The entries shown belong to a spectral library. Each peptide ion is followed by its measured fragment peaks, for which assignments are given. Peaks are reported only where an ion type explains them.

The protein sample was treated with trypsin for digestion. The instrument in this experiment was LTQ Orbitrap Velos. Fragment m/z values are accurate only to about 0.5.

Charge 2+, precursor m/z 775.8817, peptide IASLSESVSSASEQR
303.15 9 y2
432.22 11 y3
472.24 7 b5
519.27 53 y4
520.26 10 y4 isotope
583.35 10 b6-H2O
590.30 28 y5
591.27 7 y5 isotope
601.27 7 b6
670.42 10 b7-H2O
677.35 45 y6
678.34 12 y6 isotope
710.48 8 y14-H2O++
764.36 100 y7
765.45 37 y7 isotope
787.44 6 b8
856.43 7 b9-H2O
863.38 21 y8
864.41 7 y8 isotope
874.42 6 b9
950.44 36 y9
951.41 13 y9 isotope
1032.47 8 b11
1079.47 16 y10
1080.46 10 y10 isotope
1166.47 24 y11
1167.51 12 y11 isotope
Match probability: 99%

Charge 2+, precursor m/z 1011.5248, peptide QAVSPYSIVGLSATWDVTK
629.43 20 b6-NH3
648.40 16 y5
716.43 10 b7-NH3
749.40 18 y6
750.41 10 y6 isotope
820.48 31 y7
821.51 16 y7 isotope
828.55 11 b8-H2O
846.54 17 b8
862.56 14 y16++
907.46 92 y8
908.52 40 y8 isotope
927.49 16 b9-H2O
928.53 17 b9-NH3
945.56 36 b9
946.65 13 b9 isotope
985.60 21 b10-NH3
1002.73 62 precursor-H2O++
1020.57 12 y9
1021.60 9 y9 isotope
1077.57 100 y10
1078.59 58 y10 isotope
1097.63 21 b11-H2O
1098.69 14 b11-H2O isotope
1115.71 20 b11
1116.68 12 b11 isotope
1176.61 60 y11
1177.65 39 y11 isotope
1202.79 13 b12
1289.68 14 y12
1290.74 14 y12 isotope
1376.80 18 y13
1377.83 16 y13 isotope
1636.93 38 y15
1637.84 24 y15 isotope
1724.04 25 y16
1724.95 19 y16 isotope
Match probability: 99%

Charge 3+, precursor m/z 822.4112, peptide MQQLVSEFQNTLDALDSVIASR
333.23 23 y3
446.36 55 y4
545.43 25 y5
600.41 55 b5
632.54 33 y6
645.04 19 b11-H2O++
653.95 33 b11++
701.62 54 b12-H2O++
747.47 72 y7
748.46 25 y7 isotope
768.21 16 b13++
798.49 17 b7-H2O
803.58 89 b14++
860.31 86 b15++
917.65 23 b16++
931.55 22 y9
932.66 16 y9 isotope
933.76 32 y17++
963.56 16 b8
1001.80 100 b18-H2O++
1010.68 34 b18++
1046.49 58 y10
1047.58 26 y10 isotope
1067.36 70 b19++
1102.84 75 b20++
Match probability: 99%

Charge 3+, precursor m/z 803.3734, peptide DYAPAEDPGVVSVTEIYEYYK
350.16 13 b3
473.39 11 y3
602.38 26 y4
603.41 11 y4 isotope
765.34 42 y5
822.63 10 b16++
878.48 16 y6
879.48 9 y6 isotope
959.66 25 b18-H2O++
1007.55 13 y7
1015.45 11 b10
1030.26 100 y18++
1065.70 15 y19++
1108.62 19 y8
1131.78 16 b20++
Match probability: 99%